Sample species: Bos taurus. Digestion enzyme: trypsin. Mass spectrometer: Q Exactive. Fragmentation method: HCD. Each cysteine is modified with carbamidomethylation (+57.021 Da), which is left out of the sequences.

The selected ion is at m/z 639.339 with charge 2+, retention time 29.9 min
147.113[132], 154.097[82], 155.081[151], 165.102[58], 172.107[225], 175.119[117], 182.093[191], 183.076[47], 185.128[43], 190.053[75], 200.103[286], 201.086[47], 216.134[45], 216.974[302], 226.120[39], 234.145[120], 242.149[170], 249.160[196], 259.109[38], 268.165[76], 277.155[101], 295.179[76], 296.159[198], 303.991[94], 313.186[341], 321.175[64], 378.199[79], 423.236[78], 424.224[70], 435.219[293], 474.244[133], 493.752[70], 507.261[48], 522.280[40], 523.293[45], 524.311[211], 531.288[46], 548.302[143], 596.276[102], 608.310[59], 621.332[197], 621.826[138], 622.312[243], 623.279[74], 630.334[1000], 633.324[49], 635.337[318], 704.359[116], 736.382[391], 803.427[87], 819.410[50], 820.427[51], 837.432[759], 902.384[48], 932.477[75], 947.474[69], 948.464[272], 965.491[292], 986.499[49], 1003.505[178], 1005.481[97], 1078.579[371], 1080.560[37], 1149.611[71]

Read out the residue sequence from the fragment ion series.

The precursor appears at m/z 639.339 with charge 2+; its neutral mass is 1276.663 Da.

With water plus a proton (19.018) as the starting point, the y ladder from the C-terminus reads:
y1 147.113: +128.095 = K
y2 234.145: +87.032 = S
y3 321.175: +87.030 = S
y4 378.199: +57.024 = G
y5 435.219: +57.020 = G
y6 548.302: +113.083 = L/I
y7 635.337: +87.035 = S
y8 736.382: +101.045 = T
y9 837.432: +101.050 = T
y10 965.491: +128.059 = Q
y11 1078.579: +113.088 = L/I
y12 1149.611: +71.032 = A
MH+ exceeds the last y ion by 128.06, corresponding to Q

b series from the N-terminal end, starting value H+ (1.007):
b2 200.103: +199.096 = a gap that could be A + Q
b3 313.186: +113.083 = L/I

Peptide match QALQTTSLGGSSK; calc. mass 1276.662 Da. The ladders do not distinguish L from I.

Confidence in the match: confident
Peak labels: 147.11 [y1], 234.15 [y2], 321.18 [y3], 378.20 [y4], 435.22 [y5], 548.30 [y6], 635.34 [y7], 736.38 [y8], 837.43 [y9], 965.49 [y10], 1078.58 [y11], 1149.61 [y12], 200.10 [b2], 313.19 [b3], 216.13 [y2-H2O], 947.47 [y10-H2O], 948.46 [y10-NH3], 474.24 [y10-H2O^2+], 182.09 [b2-H2O], 183.08 [b2-NH3], 295.18 [b3-H2O], 296.16 [b3-NH3], 423.24 [b4-H2O], 424.22 [b4-NH3], 172.11 [a2], 630.33 [p-H2O^2+], 185.13 [int. AL], 242.15 [int. LQ]
Likely co-fragmented peptide: YLAEVAAGDDKK, 2+, precursor 640.33. Ions: 277.16 [b2], 633.32 [y6], 704.36 [y7], 803.43 [y8], 1003.51 [y10]